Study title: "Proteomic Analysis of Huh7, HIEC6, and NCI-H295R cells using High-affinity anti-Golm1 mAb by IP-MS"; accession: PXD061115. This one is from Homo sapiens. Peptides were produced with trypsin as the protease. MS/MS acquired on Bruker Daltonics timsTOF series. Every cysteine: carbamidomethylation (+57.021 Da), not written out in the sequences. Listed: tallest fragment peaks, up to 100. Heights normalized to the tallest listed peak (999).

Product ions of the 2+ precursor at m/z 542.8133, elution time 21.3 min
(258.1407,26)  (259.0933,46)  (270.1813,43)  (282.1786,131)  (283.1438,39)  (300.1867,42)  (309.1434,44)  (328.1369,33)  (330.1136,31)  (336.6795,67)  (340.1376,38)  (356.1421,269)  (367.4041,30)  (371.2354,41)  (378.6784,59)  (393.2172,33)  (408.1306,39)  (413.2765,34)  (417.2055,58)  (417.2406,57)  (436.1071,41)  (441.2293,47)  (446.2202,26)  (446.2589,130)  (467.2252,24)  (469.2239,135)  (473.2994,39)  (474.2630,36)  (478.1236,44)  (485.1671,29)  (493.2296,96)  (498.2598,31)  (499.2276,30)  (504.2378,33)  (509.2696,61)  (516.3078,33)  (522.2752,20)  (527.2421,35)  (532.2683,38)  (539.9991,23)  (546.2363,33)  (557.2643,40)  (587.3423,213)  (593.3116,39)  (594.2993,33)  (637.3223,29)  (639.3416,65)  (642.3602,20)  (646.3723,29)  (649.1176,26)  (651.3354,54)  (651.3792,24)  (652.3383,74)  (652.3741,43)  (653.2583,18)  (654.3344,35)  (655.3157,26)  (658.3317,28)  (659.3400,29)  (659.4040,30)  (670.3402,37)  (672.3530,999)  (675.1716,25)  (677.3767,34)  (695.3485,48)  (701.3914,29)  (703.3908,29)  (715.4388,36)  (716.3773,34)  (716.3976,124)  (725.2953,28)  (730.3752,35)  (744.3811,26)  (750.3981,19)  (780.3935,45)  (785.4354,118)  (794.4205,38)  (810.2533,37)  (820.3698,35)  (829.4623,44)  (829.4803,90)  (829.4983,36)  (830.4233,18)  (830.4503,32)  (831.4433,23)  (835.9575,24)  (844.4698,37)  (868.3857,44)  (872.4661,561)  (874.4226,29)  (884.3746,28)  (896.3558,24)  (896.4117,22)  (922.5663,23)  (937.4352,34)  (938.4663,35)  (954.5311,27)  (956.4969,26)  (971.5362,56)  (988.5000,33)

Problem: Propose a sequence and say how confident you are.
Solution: LVSIPEEIGK (99%)

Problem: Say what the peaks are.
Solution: 672.3530 (y6); 872.4661 (y8); 356.1421 (internal PEE); 469.2239 (internal IPEE); 282.1786 (b3-18); 446.2589 (y4); 785.4354 (y7); 336.6795 (y6(2+)); 971.5362 (y9); 300.1867 (b3); 654.3344 (y6-18); 413.2765 (b4); 393.2172 (y7(2+)); 750.3981 (b7-18)

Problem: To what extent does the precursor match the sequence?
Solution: m/z (calc) = 542.8161; error = -5.1 ppm.

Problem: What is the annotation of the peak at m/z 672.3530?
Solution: The peak at m/z 672.3530 belongs to y6, i.e. the last 6 residues (PEEIGK), charge 1+.

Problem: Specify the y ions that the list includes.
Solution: y4, y6, y7, y8 and y9.

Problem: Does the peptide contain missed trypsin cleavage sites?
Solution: No site was missed.